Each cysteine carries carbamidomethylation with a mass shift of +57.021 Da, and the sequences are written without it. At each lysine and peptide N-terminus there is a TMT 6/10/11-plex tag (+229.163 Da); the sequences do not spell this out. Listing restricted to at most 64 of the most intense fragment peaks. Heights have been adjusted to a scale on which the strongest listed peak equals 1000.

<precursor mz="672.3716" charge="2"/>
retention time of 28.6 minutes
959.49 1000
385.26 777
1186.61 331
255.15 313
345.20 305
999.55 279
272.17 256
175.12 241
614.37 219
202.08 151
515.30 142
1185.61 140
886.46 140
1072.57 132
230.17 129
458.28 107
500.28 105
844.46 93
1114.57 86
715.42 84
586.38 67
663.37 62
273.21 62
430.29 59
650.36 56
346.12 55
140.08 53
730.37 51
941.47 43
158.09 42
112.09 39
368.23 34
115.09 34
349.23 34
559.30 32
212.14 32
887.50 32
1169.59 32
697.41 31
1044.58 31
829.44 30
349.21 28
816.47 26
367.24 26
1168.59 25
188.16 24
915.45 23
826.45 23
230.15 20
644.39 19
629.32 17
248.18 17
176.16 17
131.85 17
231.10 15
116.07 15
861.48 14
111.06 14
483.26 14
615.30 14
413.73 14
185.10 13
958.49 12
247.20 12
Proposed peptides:
1. DLGVTEDIPR (0.99)
Modified residues: only the fixed ones
Molecular formula: C55[13C]4H99N14[15N]O20
Calculated mass: 1342.7295 Da
Matched intensity: 78%
Cleavages seen: 9 of 9
Order not shown by the fragments: none
Fragment ions: y1+ 175.12, y2+ 272.17, y3+ 385.26, y4+ 500.28, y5+ 629.32, y6+ 730.37, y7+ 829.44, y8+ 886.46, y9+ 999.55, b1+ 345.20, b2+ 458.28, b3+ 515.30, b4+ 614.37, b5+ 715.42, b6+ 844.46, b7+ 959.49, b8+ 1072.57, y1-NH3+ 158.09, y2-NH3+ 255.15, y3-H2O+ 367.24, y3-NH3+ 368.23, y4-NH3+ 483.26, b5-H2O+ 697.41, b6-H2O+ 826.45, b7-H2O+ 941.47, a2+ 430.29, a4+ 586.38, a6+ 816.47, a8+ 1044.58, p-H2O++ 663.37, internal TE 231.10, internal TED 346.12, Imm-R-NH3 112.09, cleaved tag 230.17

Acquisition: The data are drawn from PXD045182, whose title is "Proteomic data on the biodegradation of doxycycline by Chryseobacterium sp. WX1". Biological source: Chryseobacterium sp. P567. Experimental condition: strain: WX1; material: cells; time: 24 h; medium: doxycycline degradation medium. The peptides come from proteins digested with trypsin. Fragmentation: HCD; instrument: Orbitrap Exploris 480.